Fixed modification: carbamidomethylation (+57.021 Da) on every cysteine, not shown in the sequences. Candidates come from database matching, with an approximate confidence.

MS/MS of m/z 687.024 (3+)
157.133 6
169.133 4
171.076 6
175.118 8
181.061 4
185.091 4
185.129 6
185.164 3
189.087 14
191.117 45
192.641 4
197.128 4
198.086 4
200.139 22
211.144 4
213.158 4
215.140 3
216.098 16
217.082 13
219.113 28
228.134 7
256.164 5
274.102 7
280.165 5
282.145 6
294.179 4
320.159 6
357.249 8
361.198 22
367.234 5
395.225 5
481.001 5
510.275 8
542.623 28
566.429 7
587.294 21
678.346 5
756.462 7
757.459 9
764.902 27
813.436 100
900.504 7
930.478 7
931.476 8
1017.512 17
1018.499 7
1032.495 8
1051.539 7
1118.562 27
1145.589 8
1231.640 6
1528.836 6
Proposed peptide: AFTNPPSILTSTNKPEWR - confident
Formula: C93H143N25O28
Share of listed intensity explained: 63%
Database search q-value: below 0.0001
Organism: Pseudomonas aeruginosa
Measured neutral mass: 2058.050 Da
Order not shown by the fragments: A1-F2, P6-I8, T12-K14, P15-E16
What each peak is:
y1 175.118
y2 361.198
y4 587.294
y7 930.478
y8 1017.512
y9 1118.562
y10 1231.640
y13^2+ 764.902
y14^2+ 813.436
b2 219.113
b3 320.159
a2 191.117
int. TS-H2O 171.076
int. PS 185.091
int. TS 189.087
int. LT-H2O 197.128
int. TN-H2O 198.086
int. LT 215.140
int. TN 216.098
int. PPS 282.145
y7 iso1 931.476

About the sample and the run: Source organism: Pseudomonas aeruginosa PAO1. Cell pellets lysed in HEPES/SDS, benzonase, DTT/iodoacetamide, magnetic bead (SP3-like) clean-up, trypsin digestion; C18 nanoLC 240-min gradient on Q Exactive, DDA top10 and DIA 24 m/z windows. Conditions of this sample: material: cells; medium: M9 minimal medium; time: 16 h (mid-log phase). The digest was prepared with trypsin. These spectra were measured on Q Exactive.